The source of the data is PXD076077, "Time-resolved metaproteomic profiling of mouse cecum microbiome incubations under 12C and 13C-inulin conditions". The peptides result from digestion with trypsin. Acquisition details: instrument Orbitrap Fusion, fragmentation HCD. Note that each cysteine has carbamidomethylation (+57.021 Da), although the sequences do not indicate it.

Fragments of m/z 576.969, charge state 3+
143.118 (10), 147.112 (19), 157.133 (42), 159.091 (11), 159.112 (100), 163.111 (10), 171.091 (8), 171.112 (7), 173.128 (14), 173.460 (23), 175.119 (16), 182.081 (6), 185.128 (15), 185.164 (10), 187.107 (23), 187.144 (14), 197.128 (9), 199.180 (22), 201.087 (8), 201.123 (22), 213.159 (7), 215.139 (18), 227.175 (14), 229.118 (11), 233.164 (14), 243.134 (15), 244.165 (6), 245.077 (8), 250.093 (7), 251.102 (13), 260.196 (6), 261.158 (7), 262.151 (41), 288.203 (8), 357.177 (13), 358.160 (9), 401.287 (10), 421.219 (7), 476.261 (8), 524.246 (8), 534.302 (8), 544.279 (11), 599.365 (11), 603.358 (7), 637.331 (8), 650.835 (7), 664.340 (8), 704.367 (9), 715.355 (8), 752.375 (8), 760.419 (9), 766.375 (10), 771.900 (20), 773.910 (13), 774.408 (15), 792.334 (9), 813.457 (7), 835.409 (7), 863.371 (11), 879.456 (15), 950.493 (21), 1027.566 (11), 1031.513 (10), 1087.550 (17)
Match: SVIENVHALEIFDSR - 99%
Formula: C76H121N21O25
Cleavages seen: 11 of 14
Observed mass: 1727.885 Da
Order not fixed by the main ion series: S1-V2, N5-V6, F12-D13
Peak annotations: a2 (159.112), y2 (262.151), b2 (187.107), y8 (950.493), y13^2 (771.900), y9 (1087.550), y1 (175.119), y7 (879.456), int(IEN) (357.177), y9^2 (544.279), y6 (766.375), y4 (524.246), y5 (637.331), y12^2 (715.355), y11^2 (650.835)